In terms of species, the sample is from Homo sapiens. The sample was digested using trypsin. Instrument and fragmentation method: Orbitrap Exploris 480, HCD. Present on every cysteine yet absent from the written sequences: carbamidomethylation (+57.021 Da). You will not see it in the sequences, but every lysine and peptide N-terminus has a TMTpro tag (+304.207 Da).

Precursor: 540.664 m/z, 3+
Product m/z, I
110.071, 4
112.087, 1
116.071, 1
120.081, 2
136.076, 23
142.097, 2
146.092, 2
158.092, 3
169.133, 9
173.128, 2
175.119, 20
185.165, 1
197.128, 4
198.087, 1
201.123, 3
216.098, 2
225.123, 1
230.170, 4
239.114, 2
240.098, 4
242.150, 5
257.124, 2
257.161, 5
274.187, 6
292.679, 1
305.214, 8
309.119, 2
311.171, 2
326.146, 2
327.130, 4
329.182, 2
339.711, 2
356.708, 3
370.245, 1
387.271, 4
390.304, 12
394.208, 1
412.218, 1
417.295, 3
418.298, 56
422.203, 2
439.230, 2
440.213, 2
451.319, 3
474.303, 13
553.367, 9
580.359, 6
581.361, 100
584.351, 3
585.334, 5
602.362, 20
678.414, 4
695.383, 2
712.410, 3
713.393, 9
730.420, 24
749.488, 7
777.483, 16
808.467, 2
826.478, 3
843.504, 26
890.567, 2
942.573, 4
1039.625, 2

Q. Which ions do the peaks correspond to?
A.
- 175.12: y(1) +R
- 274.19: y(2) +V
- 387.27: y(3) +L
- 474.30: y(4) +S
- 602.36: y(5) +Q
- 730.42: y(6) +Q
- 843.50: y(7) +L
- 942.57: y(8) +V
- 1039.63: y(9) +P
- 418.30: b(1) +L
- 581.36: b(2) +Y
- 678.41: b(3) +P
- 777.48: b(4) +V
- 890.57: b(5) +L
- 158.09: y(1)-NH3
- 257.16: y(2)-NH3
- 370.25: y(3)-NH3
- 584.35: y(5)-H2O
- 585.33: y(5)-NH3
- 292.68: y(5)-H2O^2
- 712.41: y(6)-H2O
- 713.39: y(6)-NH3
- 356.71: y(6)-H2O^2
- 826.48: y(7)-NH3
- 390.30: a(1)
- 553.37: a(2)
- 749.49: a(4)
- 169.13: int PV-CO
- 173.13: int SL-CO
- 197.13: int PV
- 198.09: int QS-H2O
- 201.12: int SL
- 216.10: int QS
- 242.15: int LQ
- 257.12: int QQ
- 311.17: int QSL-H2O
- 329.18: int QSL
- 112.09: R-NH3 immonium
- 136.08: Y immonium
- 305.21: whole tag

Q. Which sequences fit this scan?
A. LYPVLQQSLVR (confidence 0.99)

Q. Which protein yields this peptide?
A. Exosome complex component MTR3 (EXOSC6, Q5RKV6), residues 251 to 261.